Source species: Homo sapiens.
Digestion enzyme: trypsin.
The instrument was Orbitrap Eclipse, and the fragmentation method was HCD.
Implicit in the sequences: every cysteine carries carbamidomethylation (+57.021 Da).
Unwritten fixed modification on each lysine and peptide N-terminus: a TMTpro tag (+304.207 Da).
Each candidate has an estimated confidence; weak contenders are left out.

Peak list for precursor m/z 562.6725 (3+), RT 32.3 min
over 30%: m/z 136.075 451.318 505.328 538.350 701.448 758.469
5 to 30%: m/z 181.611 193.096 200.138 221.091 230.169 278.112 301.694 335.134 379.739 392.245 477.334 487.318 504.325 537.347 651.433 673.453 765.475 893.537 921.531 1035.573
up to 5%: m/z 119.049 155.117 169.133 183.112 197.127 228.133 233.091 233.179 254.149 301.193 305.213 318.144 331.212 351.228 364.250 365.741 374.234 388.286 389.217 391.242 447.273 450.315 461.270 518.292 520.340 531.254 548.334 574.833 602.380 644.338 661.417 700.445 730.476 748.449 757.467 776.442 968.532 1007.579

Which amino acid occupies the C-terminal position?
It is lysine (K).

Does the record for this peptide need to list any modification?
No.

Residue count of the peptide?
The peptide has 10 residues.

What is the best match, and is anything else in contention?
SLPVGYNISK, 99%

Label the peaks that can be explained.
y1+: 451.318
y2+: 538.350
y3+: 651.433
y4+: 765.475
b1+: 392.245
b2+: 505.328
b3+: 602.380
b4+: 701.448
b5+: 758.469
b6+: 921.531
b7+: 1035.573
y2-H2O+: 520.340
y4-NH3+: 748.449
y4-H2O++: 374.234
y6-NH3+: 968.532
b2-H2O+: 487.318
a1+: 364.250
a2+: 477.334
a4+: 673.453
a5+: 730.476
a6+: 893.537
a7+: 1007.579
internal PV-CO: 169.133
internal GY-CO: 193.096
internal PV: 197.127
internal NI-CO: 200.138
internal GY: 221.091
internal NI: 228.133
internal PVG: 254.149
internal YN: 278.112
internal GYN: 335.134
internal PVGYN: 531.254
internal PVGYNI: 644.338
imm(Y): 136.075
tag ion: 305.213

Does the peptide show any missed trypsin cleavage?
No site was missed.

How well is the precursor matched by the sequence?
From the calculated m/z, 562.6742, an error of -3.1 ppm follows.